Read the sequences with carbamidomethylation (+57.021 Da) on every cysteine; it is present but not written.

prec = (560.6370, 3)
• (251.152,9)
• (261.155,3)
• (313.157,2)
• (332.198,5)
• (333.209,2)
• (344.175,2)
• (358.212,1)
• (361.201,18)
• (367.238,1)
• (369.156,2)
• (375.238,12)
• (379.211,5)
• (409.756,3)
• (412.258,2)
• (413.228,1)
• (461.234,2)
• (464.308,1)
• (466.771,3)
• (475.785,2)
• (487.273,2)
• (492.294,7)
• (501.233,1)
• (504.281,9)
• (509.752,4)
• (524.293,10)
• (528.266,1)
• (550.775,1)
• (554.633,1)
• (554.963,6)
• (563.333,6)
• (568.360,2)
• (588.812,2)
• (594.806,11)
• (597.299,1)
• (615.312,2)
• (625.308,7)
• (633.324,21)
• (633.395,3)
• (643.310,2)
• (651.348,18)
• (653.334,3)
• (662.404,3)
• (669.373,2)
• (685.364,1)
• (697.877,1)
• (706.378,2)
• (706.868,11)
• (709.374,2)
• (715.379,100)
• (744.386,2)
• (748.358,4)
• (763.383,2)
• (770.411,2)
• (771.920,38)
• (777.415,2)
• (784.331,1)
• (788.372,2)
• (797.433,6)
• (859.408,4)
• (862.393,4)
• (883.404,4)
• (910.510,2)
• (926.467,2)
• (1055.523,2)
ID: HIQLAVRNDEELSR
Match confidence: very strong
Precursor error: +8.4 ppm; Intensity explained: 80%; Backbone bonds with an ion: 11 of 13; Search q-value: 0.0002; Measured neutral mass: 1678.889 Da; Residues the ladder does not order: L12-R14
Interpreted peaks: y3 at 375.238, y4 at 504.281, y5 at 633.324, y6 at 748.358, y7 at 862.393, y8++ at 509.752, y10++ at 594.806, y11++ at 651.348, y12++ at 715.379, y13++ at 771.920, b2 at 251.152, b3 at 379.211, b4 at 492.294, b5 at 563.333, b6 at 662.404, b7++ at 409.756, b9++ at 524.293, b10++ at 588.812, b11++ at 653.334, y3-NH3 at 358.212, y5-H2O at 615.312, y9-NH3++ at 550.775, y12-H2O++ at 706.378, y12-NH3++ at 706.868, b3-H2O at 361.201, b13-H2O++ at 744.386, p-H2O+++ at 554.633, p-NH3+++ at 554.963, internal QLAV at 412.258

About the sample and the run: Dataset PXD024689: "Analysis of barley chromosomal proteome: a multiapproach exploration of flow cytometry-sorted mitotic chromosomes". Taxon: Hordeum vulgare. Recorded for this sample: strain: Morex. Proteolytic enzyme: trypsin. Spectrometer: maXis.